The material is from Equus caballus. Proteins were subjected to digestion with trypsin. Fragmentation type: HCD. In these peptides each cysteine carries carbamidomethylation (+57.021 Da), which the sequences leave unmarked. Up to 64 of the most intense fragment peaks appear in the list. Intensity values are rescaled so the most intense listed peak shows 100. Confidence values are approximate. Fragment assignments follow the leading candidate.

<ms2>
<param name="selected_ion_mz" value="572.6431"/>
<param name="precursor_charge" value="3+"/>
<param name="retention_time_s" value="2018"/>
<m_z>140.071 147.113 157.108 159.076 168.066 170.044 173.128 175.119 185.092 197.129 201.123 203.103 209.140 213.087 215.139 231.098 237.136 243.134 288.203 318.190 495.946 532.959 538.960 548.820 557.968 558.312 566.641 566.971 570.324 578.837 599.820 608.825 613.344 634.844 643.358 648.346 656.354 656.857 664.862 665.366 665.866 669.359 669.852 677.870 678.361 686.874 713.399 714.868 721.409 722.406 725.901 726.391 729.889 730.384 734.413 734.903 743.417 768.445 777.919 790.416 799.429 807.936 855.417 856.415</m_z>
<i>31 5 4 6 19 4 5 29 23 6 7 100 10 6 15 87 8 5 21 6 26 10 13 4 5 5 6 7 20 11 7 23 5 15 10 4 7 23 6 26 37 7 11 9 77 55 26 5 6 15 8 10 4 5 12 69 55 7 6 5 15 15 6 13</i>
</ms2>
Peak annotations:
- y1 +R, 175.119
- y2 +L, 288.203
- y9++, 578.837
- y10++ +E, 643.358
- y11++ +S, 686.874
- y12++ +I, 743.417
- y12+++, 495.946
- y13++ +E, 807.936
- y13+++, 538.960
- b2 +TE, 231.098
- b12++, 714.868
- y1-H2O, 157.108
- y6-NH3, 768.445
- y9-NH3++, 570.324
- y10-NH3++, 634.844
- y11-H2O++, 677.870
- y11-NH3++, 678.361
- y12-H2O++, 734.413
- y12-NH3++, 734.903
- y13-NH3++, 799.429
- b2-H2O, 213.087
- a2, 203.103
- p-H2O+++, 566.641
- p-NH3+++, 566.971
- int. IS-CO, 173.128
- int. IS, 201.123
- int. EI-CO, 215.139
- int. EI, 243.134
Likeliest peptide: TEISETNRNINRLR
Confidence: 99%
Could also be: none found
Chemical formula: C69H122N26O25; Theoretical neutral mass: 1714.9074 Da; Precursor mass error: +0.0 ppm; Bonds covered: 7 of 13; Source protein: Keratin, type II cytoskeletal 8 (KRT8, A0A5F5PVN6); Location: 311-324; Observed mass: 1714.907 Da; Order not fixed by the main ion series: T6-R12